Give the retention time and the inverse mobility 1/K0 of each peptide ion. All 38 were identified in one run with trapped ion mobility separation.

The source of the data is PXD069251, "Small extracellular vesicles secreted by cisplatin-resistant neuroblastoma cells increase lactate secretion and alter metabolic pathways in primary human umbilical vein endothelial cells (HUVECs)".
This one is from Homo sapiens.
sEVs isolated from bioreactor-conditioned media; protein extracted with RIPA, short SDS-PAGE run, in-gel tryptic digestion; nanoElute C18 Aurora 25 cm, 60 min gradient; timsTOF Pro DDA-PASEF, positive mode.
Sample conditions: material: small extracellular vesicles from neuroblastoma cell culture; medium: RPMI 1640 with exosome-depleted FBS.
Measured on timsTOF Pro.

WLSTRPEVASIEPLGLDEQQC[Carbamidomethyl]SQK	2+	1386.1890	38.5	1.338
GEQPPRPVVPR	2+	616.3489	14.2	0.919
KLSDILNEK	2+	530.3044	21.8	0.864
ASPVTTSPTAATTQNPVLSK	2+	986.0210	25.5	1.140
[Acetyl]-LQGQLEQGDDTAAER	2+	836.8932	21.2	1.045
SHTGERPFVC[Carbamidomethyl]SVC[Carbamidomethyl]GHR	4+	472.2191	11.0	0.783
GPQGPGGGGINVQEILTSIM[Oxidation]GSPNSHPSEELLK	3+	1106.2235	50.3	1.114
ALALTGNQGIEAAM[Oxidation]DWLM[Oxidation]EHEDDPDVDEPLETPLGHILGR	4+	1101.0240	56.4	1.113
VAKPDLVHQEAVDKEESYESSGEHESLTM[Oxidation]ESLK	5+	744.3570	23.7	1.003
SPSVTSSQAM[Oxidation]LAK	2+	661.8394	14.7	0.976
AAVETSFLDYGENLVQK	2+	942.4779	44.1	1.155
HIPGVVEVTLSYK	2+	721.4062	32.7	1.003
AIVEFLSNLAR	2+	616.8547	46.7	0.946
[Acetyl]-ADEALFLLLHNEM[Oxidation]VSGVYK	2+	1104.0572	57.9	1.272
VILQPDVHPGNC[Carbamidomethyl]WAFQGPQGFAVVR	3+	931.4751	44.4	1.004
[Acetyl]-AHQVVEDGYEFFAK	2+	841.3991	35.6	1.079
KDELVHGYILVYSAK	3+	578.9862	29.4	0.928
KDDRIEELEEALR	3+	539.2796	31.4	0.812
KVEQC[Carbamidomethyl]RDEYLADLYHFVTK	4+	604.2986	38.3	0.845
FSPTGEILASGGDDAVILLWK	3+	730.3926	56.2	0.963
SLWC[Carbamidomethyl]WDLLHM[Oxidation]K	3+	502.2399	42.4	0.780
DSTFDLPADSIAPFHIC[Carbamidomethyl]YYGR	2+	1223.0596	49.2	1.257
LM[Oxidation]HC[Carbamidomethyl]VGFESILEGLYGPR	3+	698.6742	48.5	0.908
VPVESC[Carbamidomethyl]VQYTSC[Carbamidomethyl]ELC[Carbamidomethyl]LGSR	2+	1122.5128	34.4	1.207
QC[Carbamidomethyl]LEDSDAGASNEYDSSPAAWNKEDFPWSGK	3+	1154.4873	38.4	1.037
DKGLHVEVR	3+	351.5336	11.5	0.723
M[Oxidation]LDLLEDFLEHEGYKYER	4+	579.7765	48.1	0.862
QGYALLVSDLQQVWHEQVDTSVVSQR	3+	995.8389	53.2	1.030
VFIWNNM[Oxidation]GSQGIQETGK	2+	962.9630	32.7	1.123
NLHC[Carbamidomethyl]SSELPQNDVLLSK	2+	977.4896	26.4	1.165
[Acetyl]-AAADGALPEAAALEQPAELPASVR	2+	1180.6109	48.5	1.395
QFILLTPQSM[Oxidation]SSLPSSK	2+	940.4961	38.5	1.140
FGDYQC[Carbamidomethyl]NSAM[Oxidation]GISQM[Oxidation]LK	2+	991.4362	27.3	1.133
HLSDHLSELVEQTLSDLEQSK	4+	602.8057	53.9	0.898
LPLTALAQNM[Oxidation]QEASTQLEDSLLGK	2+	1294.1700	50.4	1.326
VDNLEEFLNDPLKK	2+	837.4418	40.6	1.120
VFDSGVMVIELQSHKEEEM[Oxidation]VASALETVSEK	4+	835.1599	51.8	1.047
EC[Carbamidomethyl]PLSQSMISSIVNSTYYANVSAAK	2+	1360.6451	51.7	1.358